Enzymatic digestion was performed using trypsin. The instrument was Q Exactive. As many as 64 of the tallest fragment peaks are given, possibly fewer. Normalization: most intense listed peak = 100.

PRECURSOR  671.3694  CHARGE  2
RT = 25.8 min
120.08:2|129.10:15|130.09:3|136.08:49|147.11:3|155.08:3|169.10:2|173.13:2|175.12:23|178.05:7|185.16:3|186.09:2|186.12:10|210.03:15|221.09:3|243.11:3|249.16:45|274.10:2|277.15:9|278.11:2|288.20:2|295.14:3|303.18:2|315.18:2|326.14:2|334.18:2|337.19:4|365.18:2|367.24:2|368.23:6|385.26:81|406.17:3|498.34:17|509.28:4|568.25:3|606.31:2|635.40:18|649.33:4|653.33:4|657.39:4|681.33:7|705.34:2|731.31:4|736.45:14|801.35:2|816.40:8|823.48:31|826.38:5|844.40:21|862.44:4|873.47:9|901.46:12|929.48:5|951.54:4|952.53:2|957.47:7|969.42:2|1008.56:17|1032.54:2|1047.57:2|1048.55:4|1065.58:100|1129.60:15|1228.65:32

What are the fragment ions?
175.12 → y1 +R
288.20 → y2 +L
385.26 → y3 +P
498.34 → y4 +I
635.40 → y5 +H
736.45 → y6 +T
823.48 → y7 +S
951.54 → y8 +Q
1008.56 → y9 +G
1065.58 → y10 +G
1228.65 → y11 +Y
277.15 → b2 +IY
334.18 → b3 +G
844.40 → b8
957.47 → b9 +I
367.24 → y3-H2O
368.23 → y3-NH3
1047.57 → y10-H2O
1048.55 → y10-NH3
606.31 → y11-NH3²⁺
826.38 → b8-H2O
249.16 → a2
816.40 → a8
186.09 → internal-GQ
221.09 → internal-YG
243.11 → internal-GGQ
278.11 → internal-YGG
326.14 → internal-STH
406.17 → internal-YGGQ
136.08 → immonium Y

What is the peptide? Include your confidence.
1. IYGGQSTHIPLR (very high, 99%)

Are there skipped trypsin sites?
None present.